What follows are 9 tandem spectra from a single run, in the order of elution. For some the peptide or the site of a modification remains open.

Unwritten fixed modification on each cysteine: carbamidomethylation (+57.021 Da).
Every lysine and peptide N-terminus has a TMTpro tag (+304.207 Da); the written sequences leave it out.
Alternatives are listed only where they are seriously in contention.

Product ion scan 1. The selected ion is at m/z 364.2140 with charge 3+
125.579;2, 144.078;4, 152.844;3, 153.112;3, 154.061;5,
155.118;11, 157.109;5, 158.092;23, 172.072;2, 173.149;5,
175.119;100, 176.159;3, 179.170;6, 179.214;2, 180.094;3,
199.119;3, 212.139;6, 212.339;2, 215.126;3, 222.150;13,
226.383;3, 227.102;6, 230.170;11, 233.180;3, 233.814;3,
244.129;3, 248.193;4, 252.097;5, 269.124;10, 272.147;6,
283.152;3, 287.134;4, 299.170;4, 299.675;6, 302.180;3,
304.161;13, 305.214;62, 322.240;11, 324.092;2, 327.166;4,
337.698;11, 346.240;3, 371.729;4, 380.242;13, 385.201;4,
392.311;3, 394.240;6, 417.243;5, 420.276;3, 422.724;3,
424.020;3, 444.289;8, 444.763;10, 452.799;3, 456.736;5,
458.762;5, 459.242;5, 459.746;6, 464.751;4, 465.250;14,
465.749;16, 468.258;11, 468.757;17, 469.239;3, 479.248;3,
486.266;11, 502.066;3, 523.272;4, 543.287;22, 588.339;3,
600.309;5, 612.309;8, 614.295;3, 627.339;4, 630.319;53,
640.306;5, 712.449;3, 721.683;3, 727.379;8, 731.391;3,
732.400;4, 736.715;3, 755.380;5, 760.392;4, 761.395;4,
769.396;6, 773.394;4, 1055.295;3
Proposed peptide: RSGS(-18.01)LER
Confidence: 0.90
Alternatives: none in contention
Molecular formula: C39[13C]7H80N14[15N]2O14; Precursor mass error: -1.3 ppm; Cleavages seen: 6 of 6; Observed mass: 1089.620 Da
Matched peaks: 175.119 y1 | 305.214 tag ion | 630.319 y6 | 158.092 y1-NH3 | 543.287 y5 | 304.161 y2 | 468.258 y4-H2O | 337.698 b4^2 | 486.266 y4 | 612.309 y6-H2O | 394.240 b5^2 | 272.147 y5^2 | 417.243 y3 | 458.762 b6^2 | 157.109 y1-H2O | 287.134 y2-NH3 | 327.166 int. SGS(-18.01)L | 588.339 b3-NH3 | 469.239 y4-NH3

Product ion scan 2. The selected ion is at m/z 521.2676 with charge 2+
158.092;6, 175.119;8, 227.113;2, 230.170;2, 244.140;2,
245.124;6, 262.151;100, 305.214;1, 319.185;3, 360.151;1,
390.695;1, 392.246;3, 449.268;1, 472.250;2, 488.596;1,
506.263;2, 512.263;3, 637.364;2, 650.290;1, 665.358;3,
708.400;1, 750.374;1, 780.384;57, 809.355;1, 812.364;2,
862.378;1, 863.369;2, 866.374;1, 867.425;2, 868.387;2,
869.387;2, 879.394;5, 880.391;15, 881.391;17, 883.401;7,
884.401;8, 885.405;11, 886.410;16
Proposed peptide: SGS(-18.01)FDSR
Confidence: 0.85
Alternatives: something unlisted [0.15]
Molecular formula: C38[13C]7H69N11[15N]2O15; Precursor mass error: -0.5 ppm; Cleavages seen: 5 of 6; Observed mass: 1040.521 Da
Matched peaks: 262.151 y2 | 780.384 b5 | 175.119 y1 | 245.124 y2-NH3 | 158.092 y1-NH3 | 392.246 b1 | 665.358 b4 | 512.263 precursor-H2O^2 | 867.425 b6 | 244.140 y2-H2O | 637.364 a4 | 305.214 tag ion | 650.290 y6 | 449.268 b2 | 360.151 y3-NH3

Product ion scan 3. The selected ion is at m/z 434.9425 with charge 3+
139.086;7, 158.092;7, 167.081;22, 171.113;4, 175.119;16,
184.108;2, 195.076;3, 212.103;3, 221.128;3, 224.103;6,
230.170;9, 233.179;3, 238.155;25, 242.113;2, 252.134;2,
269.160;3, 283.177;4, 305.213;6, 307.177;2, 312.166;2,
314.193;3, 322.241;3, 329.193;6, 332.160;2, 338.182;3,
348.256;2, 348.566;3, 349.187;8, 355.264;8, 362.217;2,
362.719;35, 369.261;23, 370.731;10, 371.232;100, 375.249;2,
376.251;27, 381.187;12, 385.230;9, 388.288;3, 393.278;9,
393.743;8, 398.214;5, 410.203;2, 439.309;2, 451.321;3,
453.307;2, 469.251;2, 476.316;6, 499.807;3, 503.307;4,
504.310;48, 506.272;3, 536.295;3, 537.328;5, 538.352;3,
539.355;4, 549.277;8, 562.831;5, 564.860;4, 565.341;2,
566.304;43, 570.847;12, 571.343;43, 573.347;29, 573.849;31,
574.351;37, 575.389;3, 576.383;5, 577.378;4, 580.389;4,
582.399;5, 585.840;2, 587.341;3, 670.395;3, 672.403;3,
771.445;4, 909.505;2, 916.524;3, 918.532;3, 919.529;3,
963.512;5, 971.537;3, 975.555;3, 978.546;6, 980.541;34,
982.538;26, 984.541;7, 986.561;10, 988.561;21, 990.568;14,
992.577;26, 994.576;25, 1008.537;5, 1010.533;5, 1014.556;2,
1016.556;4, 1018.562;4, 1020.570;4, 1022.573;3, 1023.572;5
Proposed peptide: KPAS(-18.01)PGR
Confidence: 0.40
Alternatives: something unlisted [0.60]
Observed mass: 1301.806 Da
Matched peaks: 566.304 y6 | 369.261 b1^2 | 175.119 y1 | 381.187 y4-NH3 | 549.277 y6-NH3 | 158.092 y1-NH3 | 305.213 tag ion | 329.193 y3 | 398.214 y4 | 564.860 b6^2 | 312.166 y3-NH3 | 453.307 b3^2 | 469.251 y5

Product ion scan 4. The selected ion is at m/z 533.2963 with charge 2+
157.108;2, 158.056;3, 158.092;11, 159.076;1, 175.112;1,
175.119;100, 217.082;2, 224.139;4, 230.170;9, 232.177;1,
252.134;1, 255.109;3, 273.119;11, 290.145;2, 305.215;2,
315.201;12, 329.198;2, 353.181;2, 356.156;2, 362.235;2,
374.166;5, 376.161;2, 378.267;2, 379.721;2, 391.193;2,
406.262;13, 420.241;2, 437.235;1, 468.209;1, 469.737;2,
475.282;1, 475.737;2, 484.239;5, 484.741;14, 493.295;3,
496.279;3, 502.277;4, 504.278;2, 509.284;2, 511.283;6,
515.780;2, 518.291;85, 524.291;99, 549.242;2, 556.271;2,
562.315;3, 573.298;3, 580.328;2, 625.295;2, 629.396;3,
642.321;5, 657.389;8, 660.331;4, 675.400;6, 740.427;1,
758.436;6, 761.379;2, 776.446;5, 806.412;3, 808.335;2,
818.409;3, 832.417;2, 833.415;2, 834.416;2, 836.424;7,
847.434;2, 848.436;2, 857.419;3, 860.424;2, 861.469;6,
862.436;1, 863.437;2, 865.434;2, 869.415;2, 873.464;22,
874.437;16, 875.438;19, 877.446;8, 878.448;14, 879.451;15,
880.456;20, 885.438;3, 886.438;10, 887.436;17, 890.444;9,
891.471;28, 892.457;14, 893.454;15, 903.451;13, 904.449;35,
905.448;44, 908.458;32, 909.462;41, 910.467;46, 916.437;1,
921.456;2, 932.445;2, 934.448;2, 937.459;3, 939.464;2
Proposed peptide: TSS(-18.01)LTDR
Confidence: 0.85
Alternatives: something unlisted [0.15]
Molecular formula: C38[13C]7H77N11[15N]2O16; Precursor mass error: -0.6 ppm; Cleavages seen: 6 of 6; Observed mass: 1064.578 Da
Matched peaks: 175.119 y1 | 524.291 precursor-H2O^2 | 891.471 b6 | 873.464 b6-H2O | 406.262 b1 | 158.092 y1-NH3 | 273.119 y2-NH3 | 657.389 b4-H2O | 675.400 b4 | 758.436 b5-H2O | 776.446 b5 | 642.321 y6-H2O | 374.166 y3-NH3 | 660.331 y6 | 573.298 y5 | 562.315 b3 | 493.295 b2 | 290.145 y2 | 378.267 a1 | 157.108 y1-H2O | 305.215 tag ion | 556.271 y5-NH3 | 504.278 y4 | 391.193 y3 | 475.282 b2-H2O

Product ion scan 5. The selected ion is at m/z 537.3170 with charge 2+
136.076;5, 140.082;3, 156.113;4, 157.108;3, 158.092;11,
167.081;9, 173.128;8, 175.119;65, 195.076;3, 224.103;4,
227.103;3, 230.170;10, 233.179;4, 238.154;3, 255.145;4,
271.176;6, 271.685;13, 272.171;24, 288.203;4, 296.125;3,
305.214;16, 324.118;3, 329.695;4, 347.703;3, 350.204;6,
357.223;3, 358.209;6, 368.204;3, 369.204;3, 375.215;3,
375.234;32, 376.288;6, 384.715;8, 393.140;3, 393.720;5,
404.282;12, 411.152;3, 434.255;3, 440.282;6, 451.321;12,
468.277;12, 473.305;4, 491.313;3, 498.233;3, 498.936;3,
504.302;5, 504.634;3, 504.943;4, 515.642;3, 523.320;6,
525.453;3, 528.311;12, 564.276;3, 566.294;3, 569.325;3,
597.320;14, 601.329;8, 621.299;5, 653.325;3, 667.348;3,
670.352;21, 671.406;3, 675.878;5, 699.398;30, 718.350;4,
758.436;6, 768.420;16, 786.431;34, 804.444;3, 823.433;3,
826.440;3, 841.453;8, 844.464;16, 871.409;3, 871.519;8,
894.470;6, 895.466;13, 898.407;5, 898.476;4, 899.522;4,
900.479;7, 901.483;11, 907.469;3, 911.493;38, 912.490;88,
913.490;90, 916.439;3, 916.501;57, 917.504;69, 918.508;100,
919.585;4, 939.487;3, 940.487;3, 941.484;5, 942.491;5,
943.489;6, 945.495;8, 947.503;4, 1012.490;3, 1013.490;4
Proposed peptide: VS(-18.01)PESIR
Confidence: 0.70
Alternatives: VSPE(-18.01)SIR [0.15]; something unlisted [0.15]
The fragments leave the site open.
Observed mass: 1072.619 Da
Matched peaks for the leading candidate: 175.119 y1 | 786.431 b5 | 375.234 y3 | 699.398 b4 | 670.352 y6 | 305.214 tag ion | 768.420 b5-H2O | 404.282 b1 | 528.311 precursor-H2O^2 | 158.092 y1-NH3 | 601.329 y5 | 871.519 a6 | 271.176 y2-NH3 | 358.209 y3-NH3 | 376.288 a1 | 758.436 a5 | 288.203 y2 | 473.305 b2 | 899.522 b6 | 157.108 y1-H2O | 671.406 a4 | 296.125 int. S(-18.01)PE | 653.325 y6-NH3 | 357.223 y3-H2O

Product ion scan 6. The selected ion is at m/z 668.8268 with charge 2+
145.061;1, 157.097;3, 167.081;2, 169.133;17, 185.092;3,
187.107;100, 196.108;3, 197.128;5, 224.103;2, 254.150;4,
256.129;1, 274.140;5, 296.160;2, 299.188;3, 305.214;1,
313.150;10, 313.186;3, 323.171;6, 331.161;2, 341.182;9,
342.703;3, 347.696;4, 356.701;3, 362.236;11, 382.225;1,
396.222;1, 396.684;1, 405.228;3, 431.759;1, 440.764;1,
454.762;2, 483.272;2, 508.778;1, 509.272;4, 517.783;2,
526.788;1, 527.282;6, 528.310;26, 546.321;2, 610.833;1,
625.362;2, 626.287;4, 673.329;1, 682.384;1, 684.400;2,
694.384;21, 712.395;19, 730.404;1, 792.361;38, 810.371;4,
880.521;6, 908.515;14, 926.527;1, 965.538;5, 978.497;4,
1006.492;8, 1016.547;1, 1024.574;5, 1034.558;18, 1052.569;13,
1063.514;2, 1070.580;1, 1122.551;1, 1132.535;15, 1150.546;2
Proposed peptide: GPS(+79.97)PSPVGSPA
Confidence: 0.99
Alternatives: none in contention
Molecular formula: C49[13C]7H91N12[15N]2O21P; Precursor mass error: -0.4 ppm; Cleavages seen: 6 of 10; Observed mass: 1335.639 Da
Matched peaks: 187.107 y2 | 792.361 b5-H2O | 528.310 b3-H3PO4 | 712.395 b5-H3PO4 | 169.133 int. PV-CO | 1132.535 b9-H2O | 908.515 b7-H3PO4 | 1052.569 b9-H3PO4 | 362.236 b1 | 313.150 y4-H2O | 341.182 int. SPVG | 1006.492 b7 | 527.282 y6 | 274.140 y3 | 197.128 int. PV | 965.538 b8-H3PO4 | 626.287 b3 | 509.272 y6-H2O | 810.371 b5 | 254.150 int. PVG | 978.497 a7 | 157.097 int. VG | 185.092 int. PS | 1063.514 b8 | 1150.546 b9 | 167.081 int. PS-H2O | 625.362 b4-H3PO4 | 331.161 y4 | 305.214 tag ion | 145.061 int. GS | 256.129 y3-H2O | 1122.551 a9

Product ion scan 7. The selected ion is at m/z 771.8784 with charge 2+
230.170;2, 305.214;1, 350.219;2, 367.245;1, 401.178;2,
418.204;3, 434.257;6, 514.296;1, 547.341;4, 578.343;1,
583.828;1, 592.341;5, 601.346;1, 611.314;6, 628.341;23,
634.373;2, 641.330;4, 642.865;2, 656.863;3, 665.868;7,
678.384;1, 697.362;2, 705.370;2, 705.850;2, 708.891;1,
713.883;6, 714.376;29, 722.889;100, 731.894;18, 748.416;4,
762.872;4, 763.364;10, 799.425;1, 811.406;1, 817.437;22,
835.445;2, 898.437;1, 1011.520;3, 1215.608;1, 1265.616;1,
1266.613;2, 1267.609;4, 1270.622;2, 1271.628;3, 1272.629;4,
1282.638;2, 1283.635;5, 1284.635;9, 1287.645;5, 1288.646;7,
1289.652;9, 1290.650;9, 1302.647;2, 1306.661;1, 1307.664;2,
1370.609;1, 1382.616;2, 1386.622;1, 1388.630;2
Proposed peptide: ELSNS(+79.97)PLREN
Confidence: 0.99
Alternatives: none in contention
Molecular formula: C55[13C]7H105N16[15N]2O25P; Precursor mass error: +0.7 ppm; Cleavages seen: 8 of 9; Observed mass: 1541.742 Da
Matched peaks: 722.889 precursor-H3PO4^2 | 628.341 y5 | 817.437 b5-H3PO4 | 763.364 precursor-NH3^2 | 434.257 b1 | 611.314 y5-NH3 | 592.341 b8-H3PO4^2 | 762.872 precursor-H2O^2 | 641.330 b8^2 | 748.416 b4 | 547.341 b2 | 1011.520 y9-H3PO4 | 656.863 b9-H3PO4^2 | 418.204 y3 | 634.373 b3 | 705.850 b9^2 | 401.178 y3-NH3 | 697.362 y6-H3PO4 | 898.437 y8-H3PO4 | 367.245 int. PLR | 811.406 y7-H3PO4 | 305.214 tag ion

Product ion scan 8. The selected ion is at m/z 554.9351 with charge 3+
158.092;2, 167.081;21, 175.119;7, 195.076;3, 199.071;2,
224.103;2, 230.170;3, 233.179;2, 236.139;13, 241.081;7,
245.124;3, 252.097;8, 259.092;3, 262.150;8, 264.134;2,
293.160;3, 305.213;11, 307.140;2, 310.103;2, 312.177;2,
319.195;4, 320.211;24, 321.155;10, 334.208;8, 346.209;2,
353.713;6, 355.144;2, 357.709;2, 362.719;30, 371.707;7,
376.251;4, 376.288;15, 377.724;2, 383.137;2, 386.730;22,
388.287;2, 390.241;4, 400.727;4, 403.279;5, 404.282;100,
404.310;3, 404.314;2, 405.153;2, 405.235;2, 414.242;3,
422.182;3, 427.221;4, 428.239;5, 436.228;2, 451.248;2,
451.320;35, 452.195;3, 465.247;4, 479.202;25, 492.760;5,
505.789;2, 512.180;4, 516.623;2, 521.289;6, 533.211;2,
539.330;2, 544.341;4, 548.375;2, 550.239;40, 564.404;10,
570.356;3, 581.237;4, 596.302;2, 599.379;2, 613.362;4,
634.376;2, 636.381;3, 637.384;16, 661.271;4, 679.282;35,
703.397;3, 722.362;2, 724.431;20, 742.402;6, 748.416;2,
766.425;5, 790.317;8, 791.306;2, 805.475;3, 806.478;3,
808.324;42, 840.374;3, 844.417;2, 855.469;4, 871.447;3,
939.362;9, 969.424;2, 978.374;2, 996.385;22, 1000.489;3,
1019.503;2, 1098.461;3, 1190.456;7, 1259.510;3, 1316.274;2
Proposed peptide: VPS(-18.01)PGMEEAGCSR
Confidence: 0.85
Alternatives: something unlisted [0.15]
Molecular formula: C62[13C]7H112N18[15N]2O23S2; Precursor mass error: +0.5 ppm; Cleavages seen: 11 of 12; Observed mass: 1661.783 Da
Matched peaks: 404.282 b1 | 808.324 y7 | 550.239 y5 | 679.282 y6 | 479.202 y4 | 996.385 y9 | 167.081 int. PS(-18.01) | 724.431 b5 | 376.288 a1 | 305.213 tag ion | 321.155 int. PS(-18.01)PG | 939.362 y8 | 790.317 y7-H2O | 262.150 y2 | 241.081 int. EE-H2O | 175.119 y1 | 855.469 b6 | 581.237 int. PS(-18.01)PGME | 661.271 y6-H2O | 570.356 b3 | 259.092 int. EE | 245.124 y2-NH3 | 1259.510 y12 | 422.182 y3 | 452.195 int. PS(-18.01)PGM | 224.103 int. S(-18.01)PG | 355.144 int. S(-18.01)PGM | 158.092 y1-NH3 | 533.211 y5-NH3 | 264.134 int. PS(-18.01)P | 405.153 y3-NH3 | 978.374 y9-H2O

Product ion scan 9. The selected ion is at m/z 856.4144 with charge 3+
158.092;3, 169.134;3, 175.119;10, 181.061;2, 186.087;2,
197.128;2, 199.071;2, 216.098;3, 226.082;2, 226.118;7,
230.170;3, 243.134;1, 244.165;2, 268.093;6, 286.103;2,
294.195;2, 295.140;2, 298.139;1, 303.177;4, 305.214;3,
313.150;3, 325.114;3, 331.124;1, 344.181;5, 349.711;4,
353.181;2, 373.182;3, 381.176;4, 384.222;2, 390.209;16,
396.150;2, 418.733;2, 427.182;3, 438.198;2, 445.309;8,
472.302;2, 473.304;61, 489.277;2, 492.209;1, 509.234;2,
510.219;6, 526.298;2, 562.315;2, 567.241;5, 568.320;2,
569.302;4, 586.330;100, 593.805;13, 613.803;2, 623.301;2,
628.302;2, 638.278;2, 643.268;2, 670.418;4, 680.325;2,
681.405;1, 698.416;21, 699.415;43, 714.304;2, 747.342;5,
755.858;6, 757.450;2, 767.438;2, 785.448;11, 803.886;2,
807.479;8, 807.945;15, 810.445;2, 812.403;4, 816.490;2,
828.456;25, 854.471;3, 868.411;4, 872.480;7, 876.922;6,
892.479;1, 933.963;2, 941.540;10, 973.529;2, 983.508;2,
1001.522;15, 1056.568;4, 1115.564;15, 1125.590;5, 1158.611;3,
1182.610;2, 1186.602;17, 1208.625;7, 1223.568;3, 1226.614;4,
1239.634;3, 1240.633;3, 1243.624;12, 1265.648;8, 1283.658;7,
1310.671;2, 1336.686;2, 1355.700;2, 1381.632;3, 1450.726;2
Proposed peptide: PAPQSSENAGTS(+79.97)DLELPVSQR
Confidence: 0.98
Alternatives: none in contention
Molecular formula: C98[13C]7H173N28[15N]2O42P; Precursor mass error: -0.9 ppm; Cleavages seen: 18 of 20; Observed mass: 2566.221 Da
Matched peaks: 586.330 y5 | 473.304 b2 | 699.415 y6 | 828.456 y7 | 698.416 b4 | 1186.602 b9 | 390.209 y3 | 1115.564 b8 | 1001.522 b7 | 1243.624 b10 | 785.448 b5 | 941.540 y8 | 175.119 y1 | 445.309 a2 | 872.480 b6 | 1283.658 y12-H3PO4 | 226.118 int. PQ | 1125.590 y10-H3PO4 | 569.302 y5-NH3 | 303.177 y2 | 1056.568 y9 | 670.418 a4 | 169.134 int. PV-CO | 305.214 tag ion | 216.098 int. QS | 854.471 b6-H2O | 1223.568 y10 | 1381.632 y12 | 1158.611 a9 | 373.182 y3-NH3 | 313.150 int. PQS | 158.092 y1-NH3 | 295.140 int. PQS-H2O | 489.277 y4 | 973.529 a7 | 568.320 y5-H2O | 186.087 int. NA | 197.128 int. PV | 767.438 b5-H2O | 810.445 y7-H2O | 643.268 int. PQSSEN | 983.508 b7-H2O | 757.450 a5 | 331.124 int. SEN | 243.134 int. LE | 681.405 y6-H2O

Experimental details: The specimen is from Homo sapiens. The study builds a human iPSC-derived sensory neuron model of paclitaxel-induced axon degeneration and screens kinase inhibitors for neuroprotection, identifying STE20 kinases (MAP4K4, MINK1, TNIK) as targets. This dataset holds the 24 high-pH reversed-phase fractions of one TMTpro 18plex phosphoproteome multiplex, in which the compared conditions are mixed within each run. The sample: run type: fraction series; extract: Fe-NTA phosphopeptide enrichment; fraction: 19. Protease for the digest: trypsin. Acquisition details: instrument Orbitrap Ascend, fragmentation HCD.